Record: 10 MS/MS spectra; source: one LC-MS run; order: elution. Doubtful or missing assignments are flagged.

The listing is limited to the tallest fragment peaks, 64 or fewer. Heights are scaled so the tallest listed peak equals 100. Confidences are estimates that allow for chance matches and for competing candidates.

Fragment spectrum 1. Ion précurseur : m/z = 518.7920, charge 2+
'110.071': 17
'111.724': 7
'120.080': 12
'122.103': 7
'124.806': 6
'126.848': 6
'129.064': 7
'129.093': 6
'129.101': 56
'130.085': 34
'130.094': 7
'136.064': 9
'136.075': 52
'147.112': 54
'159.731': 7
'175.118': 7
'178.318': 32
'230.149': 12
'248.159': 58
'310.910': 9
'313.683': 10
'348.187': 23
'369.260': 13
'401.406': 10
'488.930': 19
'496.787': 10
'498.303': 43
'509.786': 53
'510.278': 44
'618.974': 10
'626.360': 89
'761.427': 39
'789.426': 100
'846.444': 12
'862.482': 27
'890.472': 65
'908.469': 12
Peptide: RVIEQYTK
Estimated confidence: leaning
Ions assigned: 129.101 = y1-H2O | 130.085 = y1-NH3 | 136.075 = imm(Y) | 147.112 = y1 | 230.149 = y2-H2O | 248.159 = y2 | 313.683 = b5++ | 369.260 = b3 | 498.303 = b4 | 509.786 = precursor-H2O++ | 510.278 = precursor-NH3++ | 626.360 = b5 | 761.427 = a6 | 789.426 = b6 | 890.472 = b7

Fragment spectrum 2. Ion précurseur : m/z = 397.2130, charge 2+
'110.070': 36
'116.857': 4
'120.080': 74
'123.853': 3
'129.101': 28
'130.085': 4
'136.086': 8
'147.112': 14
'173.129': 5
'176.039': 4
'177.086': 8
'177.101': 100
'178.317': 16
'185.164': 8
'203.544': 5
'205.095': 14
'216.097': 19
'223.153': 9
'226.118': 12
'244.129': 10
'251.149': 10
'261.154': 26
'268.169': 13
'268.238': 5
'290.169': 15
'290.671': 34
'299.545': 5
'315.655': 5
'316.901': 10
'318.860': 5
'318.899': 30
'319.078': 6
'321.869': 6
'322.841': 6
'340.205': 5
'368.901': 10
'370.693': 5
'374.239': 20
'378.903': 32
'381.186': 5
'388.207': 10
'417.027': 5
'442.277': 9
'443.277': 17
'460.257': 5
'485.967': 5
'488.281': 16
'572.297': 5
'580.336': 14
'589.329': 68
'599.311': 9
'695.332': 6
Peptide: GFTNINK
Estimated confidence: fairly confident
PTMs: none
Precursor error: -2.0 ppm
Residues whose order the peaks leave open: G1-F2
Ions assigned: 120.080 = imm(F) | 129.101 = y1-H2O | 130.085 = y1-NH3 | 147.112 = y1 | 177.101 = a2 | 205.095 = b2 | 216.097 = int TN | 244.129 = y2-NH3 | 261.154 = y2 | 374.239 = y3 | 388.207 = precursor-H2O++ | 488.281 = y4 | 572.297 = y5-NH3 | 589.329 = y5

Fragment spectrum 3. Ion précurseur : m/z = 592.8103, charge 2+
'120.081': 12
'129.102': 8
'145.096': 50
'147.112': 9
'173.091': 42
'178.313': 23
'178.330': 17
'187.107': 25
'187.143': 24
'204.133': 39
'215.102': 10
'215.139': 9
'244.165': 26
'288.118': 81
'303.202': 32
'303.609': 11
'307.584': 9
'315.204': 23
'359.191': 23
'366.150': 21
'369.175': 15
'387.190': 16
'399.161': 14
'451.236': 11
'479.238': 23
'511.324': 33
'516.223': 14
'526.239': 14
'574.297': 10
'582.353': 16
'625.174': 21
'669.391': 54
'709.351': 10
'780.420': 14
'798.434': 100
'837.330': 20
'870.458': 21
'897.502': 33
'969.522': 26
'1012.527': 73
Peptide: TADVESAPVAPK
Estimated confidence: fairly confident
PTMs: none
Precursor error: -2.0 ppm
Residues whose order the peaks leave open: T1-A2, S6-A7, P8-V9
Ions assigned: 129.102 = y1-H2O | 145.096 = a2 | 147.112 = y1 | 173.091 = b2 | 187.107 = int DV-CO | 215.102 = int DV | 244.165 = y2 | 288.118 = b3 | 315.204 = y3 | 359.191 = a4 | 369.175 = b4-H2O | 387.190 = b4 | 511.324 = y5 | 516.223 = b5 | 669.391 = y7 | 780.420 = y8-H2O | 798.434 = y8 | 897.502 = y9 | 1012.527 = y10

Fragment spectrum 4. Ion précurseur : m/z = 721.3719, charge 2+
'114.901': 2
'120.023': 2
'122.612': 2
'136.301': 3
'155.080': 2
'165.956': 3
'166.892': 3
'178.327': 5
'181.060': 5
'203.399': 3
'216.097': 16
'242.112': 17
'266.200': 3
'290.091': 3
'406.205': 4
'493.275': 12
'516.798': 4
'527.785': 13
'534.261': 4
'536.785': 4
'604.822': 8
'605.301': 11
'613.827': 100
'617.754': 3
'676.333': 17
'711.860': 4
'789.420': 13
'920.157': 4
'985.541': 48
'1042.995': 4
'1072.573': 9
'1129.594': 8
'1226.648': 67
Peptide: no confident match

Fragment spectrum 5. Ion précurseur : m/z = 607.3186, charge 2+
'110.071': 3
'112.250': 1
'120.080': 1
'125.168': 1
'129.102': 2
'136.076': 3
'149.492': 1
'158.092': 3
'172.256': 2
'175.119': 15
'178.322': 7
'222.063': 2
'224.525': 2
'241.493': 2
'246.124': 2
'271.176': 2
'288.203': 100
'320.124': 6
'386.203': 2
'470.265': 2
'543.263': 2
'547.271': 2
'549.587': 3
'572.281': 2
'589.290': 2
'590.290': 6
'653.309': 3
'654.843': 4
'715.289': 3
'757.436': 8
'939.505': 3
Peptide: unknown

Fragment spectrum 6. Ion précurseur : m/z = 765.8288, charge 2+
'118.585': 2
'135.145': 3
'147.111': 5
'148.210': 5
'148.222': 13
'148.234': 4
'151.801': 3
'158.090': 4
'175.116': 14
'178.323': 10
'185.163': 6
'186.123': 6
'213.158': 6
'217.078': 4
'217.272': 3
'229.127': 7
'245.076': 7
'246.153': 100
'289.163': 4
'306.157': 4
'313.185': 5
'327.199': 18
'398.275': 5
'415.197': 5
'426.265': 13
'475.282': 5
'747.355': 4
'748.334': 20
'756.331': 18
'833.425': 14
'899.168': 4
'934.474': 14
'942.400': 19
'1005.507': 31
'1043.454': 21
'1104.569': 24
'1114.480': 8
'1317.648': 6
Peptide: ATDEATWSEMYAR
Estimated confidence: confident
PTMs: none
Precursor error: -1.7 ppm
Residues whose order the peaks leave open: A1-E4, S8-Y11
Ions assigned: 158.090 = y1-NH3 | 175.116 = y1 | 217.078 = int TD | 229.127 = y2-NH3 | 245.076 = int DE | 246.153 = y2 | 756.331 = y6 | 942.400 = y7 | 1043.454 = y8 | 1114.480 = y9

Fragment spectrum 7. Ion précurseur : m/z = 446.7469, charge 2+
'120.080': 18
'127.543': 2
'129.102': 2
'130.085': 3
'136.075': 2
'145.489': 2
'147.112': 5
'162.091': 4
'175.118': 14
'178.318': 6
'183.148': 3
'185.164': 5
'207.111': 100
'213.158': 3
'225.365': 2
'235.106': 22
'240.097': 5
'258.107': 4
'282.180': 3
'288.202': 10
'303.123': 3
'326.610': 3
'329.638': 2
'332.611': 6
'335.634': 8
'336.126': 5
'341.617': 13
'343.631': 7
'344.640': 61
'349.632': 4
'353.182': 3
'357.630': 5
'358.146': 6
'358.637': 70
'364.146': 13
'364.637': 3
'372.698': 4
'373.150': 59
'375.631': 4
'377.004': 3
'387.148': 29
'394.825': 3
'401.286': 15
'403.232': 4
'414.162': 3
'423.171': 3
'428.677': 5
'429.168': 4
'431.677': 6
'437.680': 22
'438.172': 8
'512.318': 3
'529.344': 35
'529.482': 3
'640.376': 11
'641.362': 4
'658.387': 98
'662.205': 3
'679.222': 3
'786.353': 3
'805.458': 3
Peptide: SFEQLLR
Estimated confidence: fairly confident
PTMs: none
Precursor error: -2.4 ppm
Residues whose order the peaks leave open: none
Ions assigned: 120.080 = imm(F) | 175.118 = y1 | 207.111 = a2 | 235.106 = b2 | 240.097 = int EQ-H2O | 258.107 = int EQ | 288.202 = y2 | 364.146 = b3 | 401.286 = y3 | 403.232 = y6++ | 512.318 = y4-NH3 | 529.344 = y4 | 640.376 = y5-H2O | 641.362 = y5-NH3 | 658.387 = y5 | 805.458 = y6

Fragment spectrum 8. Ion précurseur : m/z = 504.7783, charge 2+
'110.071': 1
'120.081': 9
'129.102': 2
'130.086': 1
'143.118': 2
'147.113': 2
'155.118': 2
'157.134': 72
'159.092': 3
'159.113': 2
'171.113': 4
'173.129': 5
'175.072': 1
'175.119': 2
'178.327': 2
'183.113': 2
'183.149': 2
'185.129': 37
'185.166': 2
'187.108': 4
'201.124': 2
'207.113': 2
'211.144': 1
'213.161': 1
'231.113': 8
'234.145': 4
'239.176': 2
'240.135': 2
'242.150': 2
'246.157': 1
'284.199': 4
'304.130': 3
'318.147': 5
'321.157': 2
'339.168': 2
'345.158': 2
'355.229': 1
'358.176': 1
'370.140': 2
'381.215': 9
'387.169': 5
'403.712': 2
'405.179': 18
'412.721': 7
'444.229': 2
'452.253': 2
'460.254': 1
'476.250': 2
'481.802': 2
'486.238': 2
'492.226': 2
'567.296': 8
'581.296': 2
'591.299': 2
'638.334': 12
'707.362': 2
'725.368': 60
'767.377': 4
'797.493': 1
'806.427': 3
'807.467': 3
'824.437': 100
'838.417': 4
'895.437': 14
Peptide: AIVSAWFSK
Estimated confidence: confident
PTMs: none
Precursor error: -2.0 ppm
Residues whose order the peaks leave open: A1-I2
Ions assigned: 120.081 = imm(F) | 129.102 = y1-H2O | 130.086 = y1-NH3 | 147.113 = y1 | 157.134 = a2 | 159.092 = imm(W) | 159.113 = int VS-CO | 185.129 = b2 | 185.166 = int IV-CO | 187.108 = int VS | 213.161 = int IV | 234.145 = y2 | 284.199 = b3 | 345.158 = int SAW | 381.215 = y3 | 403.712 = y7-H2O++ | 412.721 = y7++ | 444.229 = int VSAW | 460.254 = y8-H2O++ | 492.226 = int SAWF | 567.296 = y4 | 638.334 = y5 | 707.362 = y6-H2O | 725.368 = y6 | 806.427 = y7-H2O | 824.437 = y7

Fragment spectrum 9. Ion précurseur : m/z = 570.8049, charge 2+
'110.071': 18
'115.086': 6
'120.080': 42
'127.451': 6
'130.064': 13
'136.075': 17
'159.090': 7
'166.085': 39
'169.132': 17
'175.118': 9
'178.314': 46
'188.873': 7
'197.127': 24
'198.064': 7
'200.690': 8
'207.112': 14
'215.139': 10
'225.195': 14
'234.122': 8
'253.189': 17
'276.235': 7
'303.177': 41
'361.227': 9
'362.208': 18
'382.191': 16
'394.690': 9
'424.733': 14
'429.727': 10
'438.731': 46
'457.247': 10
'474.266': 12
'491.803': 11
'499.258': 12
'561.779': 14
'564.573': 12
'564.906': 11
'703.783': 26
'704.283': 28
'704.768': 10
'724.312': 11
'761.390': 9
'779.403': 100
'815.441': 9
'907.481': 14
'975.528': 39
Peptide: no peptide assigned

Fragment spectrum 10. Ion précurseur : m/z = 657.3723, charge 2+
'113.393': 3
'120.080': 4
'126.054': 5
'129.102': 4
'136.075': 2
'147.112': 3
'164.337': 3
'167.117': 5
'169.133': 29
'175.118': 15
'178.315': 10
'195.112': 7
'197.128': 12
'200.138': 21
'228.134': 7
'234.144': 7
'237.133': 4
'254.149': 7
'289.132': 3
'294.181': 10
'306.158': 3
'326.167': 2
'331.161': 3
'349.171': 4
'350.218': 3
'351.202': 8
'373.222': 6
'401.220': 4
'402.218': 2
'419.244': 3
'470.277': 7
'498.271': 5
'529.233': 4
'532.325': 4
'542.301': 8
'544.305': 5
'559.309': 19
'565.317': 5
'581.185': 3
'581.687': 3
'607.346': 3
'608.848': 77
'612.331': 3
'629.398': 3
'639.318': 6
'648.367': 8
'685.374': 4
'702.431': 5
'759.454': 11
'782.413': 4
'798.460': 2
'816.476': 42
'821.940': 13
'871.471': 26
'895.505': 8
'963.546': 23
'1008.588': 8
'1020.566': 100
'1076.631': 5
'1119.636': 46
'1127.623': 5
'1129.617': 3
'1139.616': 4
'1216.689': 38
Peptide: unassigned

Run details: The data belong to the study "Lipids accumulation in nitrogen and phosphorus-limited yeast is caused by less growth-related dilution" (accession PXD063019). Species listed for the study: Yarrowia lipolytica and Rhodotorula toruloides. Sample conditions: strain: IFO0880; material: cells; method: label-free data-dependent acquisition, Orbitrap Fusion Lumos. Digestion protease: trypsin. The technique used to fragment the peptides was HCD.